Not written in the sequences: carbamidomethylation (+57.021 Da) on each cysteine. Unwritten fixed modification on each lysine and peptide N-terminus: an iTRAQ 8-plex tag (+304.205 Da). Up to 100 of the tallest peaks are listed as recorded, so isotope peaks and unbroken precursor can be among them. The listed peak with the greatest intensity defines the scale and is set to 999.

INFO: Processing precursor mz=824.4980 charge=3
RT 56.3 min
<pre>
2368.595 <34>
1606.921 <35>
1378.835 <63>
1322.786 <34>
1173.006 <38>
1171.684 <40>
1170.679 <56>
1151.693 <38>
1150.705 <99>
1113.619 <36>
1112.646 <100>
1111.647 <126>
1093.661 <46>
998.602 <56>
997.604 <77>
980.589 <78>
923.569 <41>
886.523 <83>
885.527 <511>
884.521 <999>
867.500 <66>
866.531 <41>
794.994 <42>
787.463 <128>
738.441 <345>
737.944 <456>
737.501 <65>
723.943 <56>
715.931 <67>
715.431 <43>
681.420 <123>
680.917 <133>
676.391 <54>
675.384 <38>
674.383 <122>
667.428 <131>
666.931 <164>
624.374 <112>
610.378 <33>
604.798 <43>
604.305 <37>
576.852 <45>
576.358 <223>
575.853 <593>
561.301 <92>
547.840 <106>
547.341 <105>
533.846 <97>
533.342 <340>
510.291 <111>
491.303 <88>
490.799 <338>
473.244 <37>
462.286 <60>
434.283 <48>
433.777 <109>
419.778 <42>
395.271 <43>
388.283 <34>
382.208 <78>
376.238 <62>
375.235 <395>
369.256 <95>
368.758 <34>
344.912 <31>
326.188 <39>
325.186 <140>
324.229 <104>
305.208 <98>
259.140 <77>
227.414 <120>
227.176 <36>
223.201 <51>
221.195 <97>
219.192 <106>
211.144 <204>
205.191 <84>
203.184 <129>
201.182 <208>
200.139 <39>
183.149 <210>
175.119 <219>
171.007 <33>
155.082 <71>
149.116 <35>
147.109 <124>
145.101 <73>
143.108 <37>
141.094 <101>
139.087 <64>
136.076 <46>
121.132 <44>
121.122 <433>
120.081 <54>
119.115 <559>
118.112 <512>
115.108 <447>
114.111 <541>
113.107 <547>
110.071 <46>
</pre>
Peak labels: 175.119: y1+ | 375.235: y3+ | 561.301: y5+ | 674.383: y6+ | 787.463: y7+ | 884.521: y8+ | 997.604: y9+ | 1111.647: y10+ | 737.501: b1+ | 369.256: b1++ | 433.777: b2++ | 923.569: b3+ | 462.286: b3++ | 980.589: b4+ | 490.799: b4++ | 1093.661: b5+ | 547.341: b5++ | 1150.705: b6+ | 575.853: b6++ | 624.374: b7++ | 680.917: b8++ | 737.944: b9++ | 259.140: y2-NH3+ | 473.244: y4-NH3+ | 867.500: y8-NH3+ | 155.082: internal GP | 183.149: internal PL-CO | 211.144: internal PL | 227.176: internal LL | 324.229: internal IPL | 325.186: internal PLN | 382.208: internal GPLN | 510.291: internal PLLAD | 305.208: whole tag | 113.107: reporter ion | 114.111: reporter ion | 115.108: reporter ion | 118.112: reporter ion | 119.115: reporter ion | 121.122: reporter ion | 326.188: internal PLN iso1 | 376.238: y3+ iso1 | 491.303: b4++ iso1 | 547.840: b5++ iso1 | 576.358: b6++ iso1 | 675.384: y6+ iso1 | 681.420: b8++ iso1 | 738.441: b9++ iso1 | 885.527: y8+ iso1 | 886.523: y8+ iso2 | 998.602: y9+ iso1 | 1112.646: y10+ iso1
Top candidate: KEGGLGPLNIPLLADVTR 0.99
Mass error: -0.4 ppm | Backbone bonds with an ion: 15 of 17 | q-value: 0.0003

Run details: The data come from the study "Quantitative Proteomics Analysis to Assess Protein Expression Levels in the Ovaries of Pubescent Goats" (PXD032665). organism=Capra hircus. The peptides come from proteins digested with trypsin. The mass spectrometer was Q Exactive HF.